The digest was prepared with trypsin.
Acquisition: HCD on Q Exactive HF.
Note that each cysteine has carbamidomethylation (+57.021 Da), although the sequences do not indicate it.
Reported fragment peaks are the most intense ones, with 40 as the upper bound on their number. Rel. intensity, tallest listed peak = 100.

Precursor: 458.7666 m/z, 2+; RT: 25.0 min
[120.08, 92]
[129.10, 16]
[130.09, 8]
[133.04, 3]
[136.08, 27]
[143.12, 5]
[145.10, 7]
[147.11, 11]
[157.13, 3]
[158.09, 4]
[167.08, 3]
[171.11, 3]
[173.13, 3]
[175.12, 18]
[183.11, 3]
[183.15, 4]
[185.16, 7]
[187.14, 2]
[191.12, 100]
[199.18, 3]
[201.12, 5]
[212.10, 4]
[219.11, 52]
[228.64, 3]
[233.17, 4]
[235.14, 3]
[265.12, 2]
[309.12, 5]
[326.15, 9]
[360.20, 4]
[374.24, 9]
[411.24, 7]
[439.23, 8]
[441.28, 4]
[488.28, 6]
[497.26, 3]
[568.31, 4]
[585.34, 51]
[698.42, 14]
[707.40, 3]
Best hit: AFLPNGGIK (secure)
Mods: none | Molecular formula: C43H69N11O11 | Monoisotopic mass: 915.5178 Da | Precursor error: +0.9 ppm | Share of listed intensity explained: 77% | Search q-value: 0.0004 | Precursor neutral mass: 915.519 Da | Order taken from the database: A1-F2, G6-I8
Fragment assignments:
[120.08, 92] F immonium
[129.10, 16] y(1)-H2O
[130.09, 8] y(1)-NH3
[133.04, 3] ?
[136.08, 27] ?
[143.12, 5] int(GI-CO)
[145.10, 7] ?
[147.11, 11] y(1)
[157.13, 3] ?
[158.09, 4] ?
[167.08, 3] ?
[171.11, 3] int(GI)
[173.13, 3] ?
[175.12, 18] ?
[183.11, 3] ?
[183.15, 4] ?
[185.16, 7] ?
[187.14, 2] ?
[191.12, 100] a(2)
[199.18, 3] ?
[201.12, 5] ?
[212.10, 4] int(PN)
[219.11, 52] b(2)
[228.64, 3] ?
[233.17, 4] ?
[235.14, 3] ?
[265.12, 2] ?
[309.12, 5] ?
[326.15, 9] int(PNGG)
[360.20, 4] ?
[374.24, 9] y(4)
[411.24, 7] b(4)-H2O
[439.23, 8] int(PNGGI)
[441.28, 4] ?
[488.28, 6] y(5)
[497.26, 3] ?
[568.31, 4] y(6)-NH3
[585.34, 51] y(6)
[698.42, 14] y(7)
[707.40, 3] ?